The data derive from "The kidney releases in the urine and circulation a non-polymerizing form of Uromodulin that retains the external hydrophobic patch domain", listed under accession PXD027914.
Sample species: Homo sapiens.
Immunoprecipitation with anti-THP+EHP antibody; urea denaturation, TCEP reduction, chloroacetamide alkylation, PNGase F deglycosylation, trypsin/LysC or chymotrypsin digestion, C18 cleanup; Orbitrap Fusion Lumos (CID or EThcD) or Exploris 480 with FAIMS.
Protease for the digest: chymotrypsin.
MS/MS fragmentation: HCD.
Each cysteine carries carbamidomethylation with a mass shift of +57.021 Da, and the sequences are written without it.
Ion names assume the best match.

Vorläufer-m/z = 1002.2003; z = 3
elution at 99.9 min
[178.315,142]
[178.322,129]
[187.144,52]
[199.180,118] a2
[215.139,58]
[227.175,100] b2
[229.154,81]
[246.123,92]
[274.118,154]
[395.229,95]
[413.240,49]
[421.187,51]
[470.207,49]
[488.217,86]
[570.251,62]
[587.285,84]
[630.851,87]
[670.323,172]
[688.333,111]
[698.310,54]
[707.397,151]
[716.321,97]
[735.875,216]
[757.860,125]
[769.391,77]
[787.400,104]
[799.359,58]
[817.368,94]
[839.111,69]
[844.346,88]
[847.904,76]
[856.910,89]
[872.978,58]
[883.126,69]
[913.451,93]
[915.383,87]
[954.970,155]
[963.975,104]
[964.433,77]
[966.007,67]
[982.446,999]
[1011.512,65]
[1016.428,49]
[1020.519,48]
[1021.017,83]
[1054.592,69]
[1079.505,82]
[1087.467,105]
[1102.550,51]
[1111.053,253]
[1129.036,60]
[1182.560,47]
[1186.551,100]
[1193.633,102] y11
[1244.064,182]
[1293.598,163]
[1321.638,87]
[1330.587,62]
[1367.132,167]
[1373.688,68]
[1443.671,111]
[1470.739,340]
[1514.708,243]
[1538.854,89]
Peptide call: LILEKQKPDGVFQEDAPVIHQEMIGGL (uncertain, 60%); alternatively something unlisted (uncertain, 40%)